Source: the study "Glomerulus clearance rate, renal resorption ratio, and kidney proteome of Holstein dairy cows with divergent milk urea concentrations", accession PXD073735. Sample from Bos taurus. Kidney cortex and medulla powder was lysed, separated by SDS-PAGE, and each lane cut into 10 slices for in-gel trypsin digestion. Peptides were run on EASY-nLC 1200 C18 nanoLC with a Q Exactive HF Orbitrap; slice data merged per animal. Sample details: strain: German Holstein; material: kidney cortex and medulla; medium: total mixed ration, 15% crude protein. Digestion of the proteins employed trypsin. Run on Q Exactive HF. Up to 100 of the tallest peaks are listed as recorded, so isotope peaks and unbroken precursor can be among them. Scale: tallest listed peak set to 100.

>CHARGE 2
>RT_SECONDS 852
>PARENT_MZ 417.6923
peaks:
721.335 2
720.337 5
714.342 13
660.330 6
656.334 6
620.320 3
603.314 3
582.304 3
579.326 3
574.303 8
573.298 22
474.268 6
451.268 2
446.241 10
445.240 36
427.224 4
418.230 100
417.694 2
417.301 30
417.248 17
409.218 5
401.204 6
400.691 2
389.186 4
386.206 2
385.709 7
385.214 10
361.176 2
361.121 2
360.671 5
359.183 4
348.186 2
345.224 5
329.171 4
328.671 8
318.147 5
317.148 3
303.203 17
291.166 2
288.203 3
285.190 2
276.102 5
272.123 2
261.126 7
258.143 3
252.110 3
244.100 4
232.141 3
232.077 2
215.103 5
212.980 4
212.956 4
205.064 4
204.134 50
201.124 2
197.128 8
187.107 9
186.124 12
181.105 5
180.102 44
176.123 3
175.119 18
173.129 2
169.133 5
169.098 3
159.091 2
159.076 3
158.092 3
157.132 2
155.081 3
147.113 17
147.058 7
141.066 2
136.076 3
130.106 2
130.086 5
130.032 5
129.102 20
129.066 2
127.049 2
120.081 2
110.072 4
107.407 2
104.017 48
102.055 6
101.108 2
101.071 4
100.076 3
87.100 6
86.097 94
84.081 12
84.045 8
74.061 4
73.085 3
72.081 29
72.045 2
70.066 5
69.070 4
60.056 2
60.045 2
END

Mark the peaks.
- 175.119: y1 +R
- 232.141: y2 +G
- 345.224: y3 +L
- 474.268: y4 +E
- 603.314: y5 +E
- 660.330: y6 +G
- 232.077: b2 +C[+71.0371]G
- 361.121: b3 +E
- 158.092: y1-NH3
- 147.058: a1
- 417.694: parent²⁺
- 84.045: immonium E-H2O
- 86.097: immonium L/I
- 102.055: immonium E
- 87.100: immonium L/I isotope
- 176.123: y1 isotope

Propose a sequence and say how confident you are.
1. C[+71.0371]GEELGR | 0.98

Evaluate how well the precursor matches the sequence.
The theoretical value, m/z 417.6924, yields a relative error of -0.1 ppm.

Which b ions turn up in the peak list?
b2 and b3.

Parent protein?
26S proteasome non-ATPase regulatory subunit 8 (PSMD8, Q3SYT7), residues 49 to 55.

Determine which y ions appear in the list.
y1, y2, y3, y4, y5 and y6.